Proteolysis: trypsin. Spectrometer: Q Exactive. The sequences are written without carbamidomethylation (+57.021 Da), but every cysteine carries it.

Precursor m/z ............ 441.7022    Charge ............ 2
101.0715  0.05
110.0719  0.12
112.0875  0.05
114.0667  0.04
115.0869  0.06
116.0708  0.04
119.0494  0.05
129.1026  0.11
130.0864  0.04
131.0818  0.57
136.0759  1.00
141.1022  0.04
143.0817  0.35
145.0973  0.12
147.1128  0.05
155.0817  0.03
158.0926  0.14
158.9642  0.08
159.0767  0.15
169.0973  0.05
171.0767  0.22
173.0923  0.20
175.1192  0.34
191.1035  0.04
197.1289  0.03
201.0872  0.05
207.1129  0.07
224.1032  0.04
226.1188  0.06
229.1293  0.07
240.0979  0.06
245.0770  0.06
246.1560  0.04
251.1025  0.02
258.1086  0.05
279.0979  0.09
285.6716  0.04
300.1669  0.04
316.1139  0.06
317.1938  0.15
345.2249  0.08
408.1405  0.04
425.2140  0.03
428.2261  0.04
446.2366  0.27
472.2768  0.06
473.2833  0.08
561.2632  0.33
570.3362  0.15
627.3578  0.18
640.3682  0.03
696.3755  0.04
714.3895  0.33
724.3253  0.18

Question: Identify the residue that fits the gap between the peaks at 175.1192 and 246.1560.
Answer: The peaks are 71.0368 apart, matching alanine (A) with residue mass 71.0371.

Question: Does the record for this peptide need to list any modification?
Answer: None to report.

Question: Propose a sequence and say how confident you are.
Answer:
1. SAYDEAAR (99%)

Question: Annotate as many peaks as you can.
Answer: 136.0759 = Imm-Y | 131.0818 = a2 | 143.0817 = internal-AA | 175.1192 = y1 | 561.2632 = y5 | 446.2366 = y4 | 173.0923 = internal-EA-CO | 724.3253 = y6 | 317.1938 = y3 | 159.0767 = b2 | 158.0926 = y1-NH3 | 279.0979 = internal-YD | 229.1293 = y2-NH3 | 115.0869 = internal-AA-CO | 245.0770 = internal-DE | 316.1139 = internal-DEA | 201.0872 = internal-EA | 112.0875 = Imm-R-NH3 | 246.1560 = y2 | 428.2261 = y4-H2O | 300.1669 = y3-NH3 | 408.1405 = internal-YDE | 251.1025 = internal-YD-CO

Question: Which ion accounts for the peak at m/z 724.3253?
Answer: The identity of the m/z 724.3253 peak is y6: the last 6 residues (YDEAAR), charge 1+.

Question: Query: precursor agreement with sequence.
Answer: The calculated m/z is 441.7012, so the error is +2.2 ppm.

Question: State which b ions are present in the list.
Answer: b2.